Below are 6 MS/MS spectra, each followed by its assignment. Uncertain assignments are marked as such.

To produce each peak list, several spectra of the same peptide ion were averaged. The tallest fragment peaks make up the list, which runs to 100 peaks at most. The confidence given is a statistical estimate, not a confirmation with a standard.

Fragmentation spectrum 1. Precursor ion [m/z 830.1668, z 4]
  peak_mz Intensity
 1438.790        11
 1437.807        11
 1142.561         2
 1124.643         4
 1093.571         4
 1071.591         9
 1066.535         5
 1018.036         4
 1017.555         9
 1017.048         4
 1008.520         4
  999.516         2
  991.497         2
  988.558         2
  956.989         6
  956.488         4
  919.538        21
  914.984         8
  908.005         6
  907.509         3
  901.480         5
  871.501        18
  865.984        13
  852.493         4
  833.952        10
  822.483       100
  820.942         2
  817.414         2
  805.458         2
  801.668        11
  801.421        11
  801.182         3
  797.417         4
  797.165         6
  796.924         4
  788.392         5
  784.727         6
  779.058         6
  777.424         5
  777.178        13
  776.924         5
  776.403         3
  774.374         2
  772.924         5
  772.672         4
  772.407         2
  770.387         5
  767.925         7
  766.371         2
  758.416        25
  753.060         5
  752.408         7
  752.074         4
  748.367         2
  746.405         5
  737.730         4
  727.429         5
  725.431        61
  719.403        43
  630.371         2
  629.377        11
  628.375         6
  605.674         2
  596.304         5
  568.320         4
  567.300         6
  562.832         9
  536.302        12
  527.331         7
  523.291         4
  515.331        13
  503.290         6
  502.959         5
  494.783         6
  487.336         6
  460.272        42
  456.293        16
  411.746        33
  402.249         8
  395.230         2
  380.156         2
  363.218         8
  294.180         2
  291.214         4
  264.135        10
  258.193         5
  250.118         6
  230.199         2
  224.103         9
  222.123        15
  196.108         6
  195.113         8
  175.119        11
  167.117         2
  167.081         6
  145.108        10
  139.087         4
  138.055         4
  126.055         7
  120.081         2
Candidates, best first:
#1 (itraq4)-LSGINEIPRPFS(ph)PPVTSNTS(ph)PPPTAPLAR - strong, 95%
Elemental formula: C139[13C]3H231N38[15N]O48P2
Calculated mass: 3316.6380 Da
Taxon: Mus musculus
Identified fragments:
175.119	y1
456.293	y4
527.331	y5
628.375	y6
725.431	y7
363.218	y7^2
822.483	y8
411.746	y8^2
919.538	y9
460.272	y9^2
258.193	b1
402.249	b3
515.331	b4
629.377	b5
758.416	b6
871.501	b7
562.832	b9^2
914.984	b15^2
805.458	y8-NH3
988.558	y10-H3PO4
494.783	y10-H3PO4^2
1437.807	b12-H3PO4
719.403	b12-H3PO4^2
767.925	b13-H3PO4^2
865.984	b15-H3PO4^2
956.488	b16-H2O^2
956.989	b16-NH3^2
1017.048	b18-H3PO4^2
230.199	a1
487.336	a4
167.117	int(PP-CO)
195.113	int(PP)
294.180	int(PPV)
395.230	int(PPVT)
596.304	int(PPVTSN)
120.081	imm. F
145.108	intact tag
630.371	b5+i
1017.555	b18-H3PO4^2+i
1438.790	b12-H3PO4+i

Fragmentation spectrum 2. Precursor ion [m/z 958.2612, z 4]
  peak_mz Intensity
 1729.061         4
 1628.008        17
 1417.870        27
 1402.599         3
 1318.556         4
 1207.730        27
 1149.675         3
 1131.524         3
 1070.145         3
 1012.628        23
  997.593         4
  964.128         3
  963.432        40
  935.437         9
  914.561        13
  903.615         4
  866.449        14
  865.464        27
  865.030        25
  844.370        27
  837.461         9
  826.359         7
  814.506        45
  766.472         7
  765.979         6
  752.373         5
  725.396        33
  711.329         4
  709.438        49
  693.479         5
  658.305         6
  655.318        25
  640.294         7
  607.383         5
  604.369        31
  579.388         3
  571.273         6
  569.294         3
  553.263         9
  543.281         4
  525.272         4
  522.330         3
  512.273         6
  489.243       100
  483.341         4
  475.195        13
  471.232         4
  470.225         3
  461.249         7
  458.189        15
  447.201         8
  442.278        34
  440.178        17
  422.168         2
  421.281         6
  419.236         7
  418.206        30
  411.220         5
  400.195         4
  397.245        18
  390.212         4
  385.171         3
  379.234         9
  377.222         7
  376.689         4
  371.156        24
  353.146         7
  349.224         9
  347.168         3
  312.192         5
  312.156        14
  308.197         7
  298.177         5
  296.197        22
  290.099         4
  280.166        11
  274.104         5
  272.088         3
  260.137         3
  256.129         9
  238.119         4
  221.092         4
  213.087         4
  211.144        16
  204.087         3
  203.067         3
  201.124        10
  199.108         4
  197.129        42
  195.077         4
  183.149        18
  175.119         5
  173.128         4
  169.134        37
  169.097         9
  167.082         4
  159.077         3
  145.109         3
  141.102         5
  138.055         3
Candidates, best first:
#1 (itraq4)-DSAAPS(ph)PIPASDSLSADPVVTPLPLPLK(itraq4)PGEPGLR - very strong, 99%
Elemental formula: C163[13C]6H278N41[15N]2O55P
Calculated mass: 3829.0158 Da
Taxon: Mus musculus
Identified fragments:
175.119	y1
442.278	y4
725.396	y7
997.593	y8
1207.730	y10
604.369	y10^2
1417.870	y12
709.438	y12^2
765.979	y13^2
1628.008	y14
814.506	y14^2
1729.061	y15
865.030	y15^2
914.561	y16^2
1012.628	y18^2
1070.145	y19^2
260.137	b1
347.168	b2
418.206	b3
489.243	b4
963.432	b8
1131.524	b10
400.195	b3-H2O
471.232	b4-H2O
655.318	b6-H3PO4
752.373	b7-H3PO4
1402.599	b13-H2O
390.212	a3
461.249	a4
935.437	a8
141.102	int(AP-CO)
159.077	int(SA)
169.097	int(AP)
169.134	int(PV-CO)
173.128	int(SL-CO)
183.149	int(PI-CO)
197.129	int(PV)
199.108	int(TP)
201.124	int(SL)
203.067	int(SD)
211.144	int(PI)
213.087	int(DP)
238.119	int(PAS-H2O)
256.129	int(PAS)
272.088	int(SDS-H2O)
274.104	int(ASD)
280.166	int(VTP-H2O)
290.099	int(SDS)
296.197	int(PVV)
298.177	int(VTP)
308.197	int(PIP)
312.156	int(DPV)
312.192	int(TPL)
371.156	int(PASD)
379.234	int(PIPA)
397.245	int(PVVT)
411.220	int(DPVV)
421.281	int(PLPL)
458.189	int(PASDS)
475.195	int(PS(ph)PI)
483.341	int(PLK(itraq4))
571.273	int(PASDSL)
607.383	int(PVVTPL)
693.479	int(PLPLK(itraq4))
145.109	intact tag
766.472	y13^2+i

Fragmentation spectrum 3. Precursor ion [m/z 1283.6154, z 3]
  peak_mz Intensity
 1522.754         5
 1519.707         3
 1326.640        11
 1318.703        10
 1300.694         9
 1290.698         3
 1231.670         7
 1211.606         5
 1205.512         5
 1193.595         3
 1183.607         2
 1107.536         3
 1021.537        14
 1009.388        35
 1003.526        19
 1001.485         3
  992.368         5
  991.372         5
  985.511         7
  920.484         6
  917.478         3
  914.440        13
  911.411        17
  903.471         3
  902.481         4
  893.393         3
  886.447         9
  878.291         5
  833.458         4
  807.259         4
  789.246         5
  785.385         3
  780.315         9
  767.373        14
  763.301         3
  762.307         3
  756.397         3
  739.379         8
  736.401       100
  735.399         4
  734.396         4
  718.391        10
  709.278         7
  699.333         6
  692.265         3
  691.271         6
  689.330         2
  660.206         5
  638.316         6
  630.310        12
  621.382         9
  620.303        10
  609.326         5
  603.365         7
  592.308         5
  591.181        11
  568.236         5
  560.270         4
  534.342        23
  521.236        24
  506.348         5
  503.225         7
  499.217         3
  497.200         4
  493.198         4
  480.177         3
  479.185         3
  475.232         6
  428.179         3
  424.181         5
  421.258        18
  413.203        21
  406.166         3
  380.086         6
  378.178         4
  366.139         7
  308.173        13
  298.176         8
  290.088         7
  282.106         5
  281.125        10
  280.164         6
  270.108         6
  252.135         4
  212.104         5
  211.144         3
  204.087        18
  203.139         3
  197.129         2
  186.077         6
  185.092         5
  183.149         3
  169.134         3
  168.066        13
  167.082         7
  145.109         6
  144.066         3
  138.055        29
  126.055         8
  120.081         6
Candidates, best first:
#1 (itraq4)-YLLSDPSTPLSPPGPGDVFFPSLDPVPDS(ph)PNSEAI - strong, 85%
Elemental formula: C170[13C]3H259N37[15N]O59P
Calculated mass: 3847.8243 Da
Taxon: Mus musculus
Identified fragments:
203.139	y2
630.310	y6
1009.388	y9
1205.512	y11
308.173	b1
421.258	b2
534.342	b3
736.401	b5
833.458	b6
920.484	b7
1021.537	b8
1231.670	b10
1318.703	b11
699.333	y7-H3PO4
911.411	y9-H3PO4
991.372	y9-H2O
992.368	y9-NH3
1107.536	y11-H3PO4
603.365	b4-H2O
718.391	b5-H2O
902.481	b7-H2O
1003.526	b8-H2O
1300.694	b11-H2O
506.348	a3
1290.698	a11
167.082	int(PS-H2O)
169.134	int(PV-CO)
183.149	int(PL-CO)
185.092	int(PS)
197.129	int(PV)
211.144	int(PL)
212.104	int(PN)
252.135	int(PPG)
270.108	int(PGD)
280.164	int(PLS-H2O)
298.176	int(PLS)
380.086	int(PDS(ph))
413.203	int(LSDP)
424.181	int(PGPGD)
428.179	int(PNSE)
499.217	int(PNSEA)
521.236	int(PPGPGD)
591.181	int(PDS(ph)PN)
609.326	int(PSLDPV)
120.081	imm. F
145.109	intact tag
903.471	b7-H2O+i

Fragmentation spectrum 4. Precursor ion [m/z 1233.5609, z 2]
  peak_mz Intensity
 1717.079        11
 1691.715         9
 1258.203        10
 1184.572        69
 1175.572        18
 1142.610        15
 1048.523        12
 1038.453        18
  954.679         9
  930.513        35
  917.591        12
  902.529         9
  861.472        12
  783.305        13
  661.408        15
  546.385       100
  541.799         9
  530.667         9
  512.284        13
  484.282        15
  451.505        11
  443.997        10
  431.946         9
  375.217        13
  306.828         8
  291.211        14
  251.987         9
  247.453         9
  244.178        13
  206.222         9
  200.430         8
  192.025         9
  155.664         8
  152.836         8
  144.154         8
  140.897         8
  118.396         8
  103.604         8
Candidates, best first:
#1 (itraq4)-VMHTQC(cam)HSTPDS(ph)AEDVRK(itraq4) - very strong, 98%
Elemental formula: C92[13C]6H161N30[15N]2O36PS2
Calculated mass: 2465.1072 Da
Taxon: Mus musculus
Identified fragments:
291.211	y1
546.385	y3
661.408	y4
861.472	y6
244.178	b1
375.217	b2
512.284	b3
1038.453	b7
930.513	y7-H3PO4
1142.610	y9-H3PO4
484.282	a3
1184.572	p-H3PO4^2

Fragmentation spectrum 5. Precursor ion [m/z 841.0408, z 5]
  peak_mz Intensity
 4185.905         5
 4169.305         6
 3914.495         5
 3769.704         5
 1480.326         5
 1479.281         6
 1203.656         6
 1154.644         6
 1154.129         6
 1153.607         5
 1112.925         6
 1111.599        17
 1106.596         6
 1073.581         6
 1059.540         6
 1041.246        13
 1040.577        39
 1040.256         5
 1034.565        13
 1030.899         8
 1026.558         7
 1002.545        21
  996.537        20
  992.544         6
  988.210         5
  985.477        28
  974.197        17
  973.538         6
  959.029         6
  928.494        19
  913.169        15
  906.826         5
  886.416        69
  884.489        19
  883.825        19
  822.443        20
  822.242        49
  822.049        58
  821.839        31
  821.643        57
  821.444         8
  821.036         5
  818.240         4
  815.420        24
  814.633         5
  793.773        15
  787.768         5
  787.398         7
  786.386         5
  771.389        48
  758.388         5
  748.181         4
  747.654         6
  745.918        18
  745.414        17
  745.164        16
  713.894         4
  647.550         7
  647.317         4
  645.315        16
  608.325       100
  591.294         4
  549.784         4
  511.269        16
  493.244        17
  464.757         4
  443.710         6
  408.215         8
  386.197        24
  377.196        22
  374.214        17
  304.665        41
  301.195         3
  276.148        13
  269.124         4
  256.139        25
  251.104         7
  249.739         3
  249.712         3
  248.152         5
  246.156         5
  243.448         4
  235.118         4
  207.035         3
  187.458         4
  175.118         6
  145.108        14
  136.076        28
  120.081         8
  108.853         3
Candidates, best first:
#1 (itraq4)-MTPGNLGIVFGPTLLRPRPTDATVSLS(ph)SLVDYPHQAR - very weak, 15%
#2 (itraq4)-MTPGNLGIVFGPTLLRPRPTDATVSLSS(ph)LVDYPHQAR - very weak, 15%
#3 (itraq4)-MTPGNLGIVFGPTLLRPRPTDATVS(ph)LSSLVDYPHQAR - very weak, 15%
#4 (itraq4)-MTPGNLGIVFGPTLLRPRPT(ph)DATVSLSSLVDYPHQAR - very weak, 15%
These differ only in where the modification sits.
Identified fragments (best match):
175.118	y1
246.156	y2
374.214	y3
511.269	y4
256.139	y4^2
608.325	y5
304.665	y5^2
771.389	y6
386.197	y6^2
886.416	y7
443.710	y7^2
985.477	y8
493.244	y8^2
549.784	y9^2
276.148	b1
377.196	b2
645.315	b5
758.388	b6
815.420	b7
928.494	b8
883.825	b24^3
591.294	y5-NH3
248.152	a1
821.444	p-H3PO4^5
235.118	int(PH)
269.124	int(PGN)
120.081	imm. F
136.076	imm. Y
145.108	intact tag

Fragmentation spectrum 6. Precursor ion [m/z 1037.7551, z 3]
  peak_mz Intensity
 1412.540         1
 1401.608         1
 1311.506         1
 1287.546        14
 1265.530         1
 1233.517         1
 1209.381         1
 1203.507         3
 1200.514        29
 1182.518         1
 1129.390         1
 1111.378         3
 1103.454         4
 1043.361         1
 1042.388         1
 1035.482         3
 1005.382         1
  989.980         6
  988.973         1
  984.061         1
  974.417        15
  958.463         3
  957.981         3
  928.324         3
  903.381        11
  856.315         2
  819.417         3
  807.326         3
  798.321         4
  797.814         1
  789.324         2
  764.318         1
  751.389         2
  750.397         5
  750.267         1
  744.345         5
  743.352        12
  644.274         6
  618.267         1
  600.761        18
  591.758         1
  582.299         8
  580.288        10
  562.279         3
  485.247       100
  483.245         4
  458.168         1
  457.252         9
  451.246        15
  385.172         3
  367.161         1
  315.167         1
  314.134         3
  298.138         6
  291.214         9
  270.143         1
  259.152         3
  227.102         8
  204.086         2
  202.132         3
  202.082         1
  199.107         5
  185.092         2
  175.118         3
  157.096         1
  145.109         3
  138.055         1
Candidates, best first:
#1 (itraq4)-GGPEPPAS(ph)SEM(ox)DDNSLSPEAC(cam)YEC(cam)K(itraq4) - weak, 55%
#2 (itraq4)-GGPEPPASS(ph)EM(ox)DDNSLSPEAC(cam)YEC(cam)K(itraq4) - weak, 45%
These differ only in where the modification sits.
Taxon: Mus musculus
Identified fragments (best match):
291.214	y1
451.246	y2
580.288	y3
743.352	y4
903.381	y5
974.417	y6
1103.454	y7
1200.514	y8
600.761	y8^2
1287.546	y9
644.274	y9^2
202.132	b1
259.152	b2
485.247	b4
582.299	b5
750.397	b7
562.279	y3-H2O
591.758	y8-H2O^2
819.417	b8-H3PO4
1035.482	b10-H3PO4
1182.518	b11-H3PO4
457.252	a4
157.096	int(SP-CO)
185.092	int(SP)
199.107	int(PE-CO)
202.082	int(NS)
227.102	int(PE)
298.138	int(PEA)
314.134	int(SPE)
315.167	int(NSL)
385.172	int(SPEA)
458.168	int(PEAC(cam))
750.267	int(PEAC(cam)YE)
145.109	intact tag
744.345	y4+i
751.389	b7+i

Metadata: Organism of origin: Mus musculus. MS/MS fragmentation: HCD.